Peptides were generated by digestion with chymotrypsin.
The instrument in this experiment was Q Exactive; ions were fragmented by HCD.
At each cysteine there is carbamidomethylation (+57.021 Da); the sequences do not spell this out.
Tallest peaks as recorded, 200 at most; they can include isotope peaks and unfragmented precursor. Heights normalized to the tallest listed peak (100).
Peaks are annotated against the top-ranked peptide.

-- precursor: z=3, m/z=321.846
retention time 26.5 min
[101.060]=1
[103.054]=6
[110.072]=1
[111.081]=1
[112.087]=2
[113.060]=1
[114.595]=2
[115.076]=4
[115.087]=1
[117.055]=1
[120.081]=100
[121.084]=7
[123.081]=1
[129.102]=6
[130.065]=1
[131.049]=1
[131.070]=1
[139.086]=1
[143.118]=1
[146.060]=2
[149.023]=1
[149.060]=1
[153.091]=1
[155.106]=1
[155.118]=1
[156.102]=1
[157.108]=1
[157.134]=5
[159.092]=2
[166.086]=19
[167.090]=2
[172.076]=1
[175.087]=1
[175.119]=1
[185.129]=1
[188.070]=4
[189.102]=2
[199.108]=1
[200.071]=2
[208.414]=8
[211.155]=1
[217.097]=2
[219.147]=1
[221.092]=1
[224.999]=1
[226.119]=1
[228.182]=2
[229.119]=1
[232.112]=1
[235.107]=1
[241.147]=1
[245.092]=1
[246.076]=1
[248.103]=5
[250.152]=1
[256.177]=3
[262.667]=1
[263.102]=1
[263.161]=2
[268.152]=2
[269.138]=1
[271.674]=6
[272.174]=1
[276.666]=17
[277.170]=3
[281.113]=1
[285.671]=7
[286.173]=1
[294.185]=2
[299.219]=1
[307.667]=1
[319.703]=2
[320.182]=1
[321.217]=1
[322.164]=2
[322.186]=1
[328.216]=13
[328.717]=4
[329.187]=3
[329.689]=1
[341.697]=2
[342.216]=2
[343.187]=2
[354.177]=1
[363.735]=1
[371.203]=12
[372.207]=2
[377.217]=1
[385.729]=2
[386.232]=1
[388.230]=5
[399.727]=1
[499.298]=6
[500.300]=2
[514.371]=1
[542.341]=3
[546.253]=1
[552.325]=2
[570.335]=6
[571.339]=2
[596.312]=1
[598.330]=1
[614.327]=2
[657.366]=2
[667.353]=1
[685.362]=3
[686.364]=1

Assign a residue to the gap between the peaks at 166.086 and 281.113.
Observed difference: 115.027. Matching residue: aspartate (D). Residue mass: 115.027.

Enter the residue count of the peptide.
8 residues.

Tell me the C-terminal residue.
Phenylalanine [F].

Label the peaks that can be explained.
112.087 imm. R-NH3, 120.081 b2-NH3 2+, 157.134 AI-CO internal, 166.086 y1, 167.090 y1 isotope, 185.129 AI internal, 228.182 a2, 229.119 ID internal, 241.147 b4-H2O 2+, 250.152 b4 2+, 256.177 b2, 263.102 y2-H2O, 276.666 b5-H2O 2+, 277.170 b5-H2O 2+ isotope, 281.113 y2, 285.671 b5 2+, 286.173 b5 2+ isotope, 342.216 b6 2+, 354.177 b3-NH3, 371.203 b3, 372.207 b3 isotope, 399.727 b7 2+, 499.298 b4, 500.300 b4 isotope, 542.341 a5, 552.325 b5-H2O, 570.335 b5, 571.339 b5 isotope

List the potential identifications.
* RVDKAIDF (0.99)

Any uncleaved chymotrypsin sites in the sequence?
Count: 0.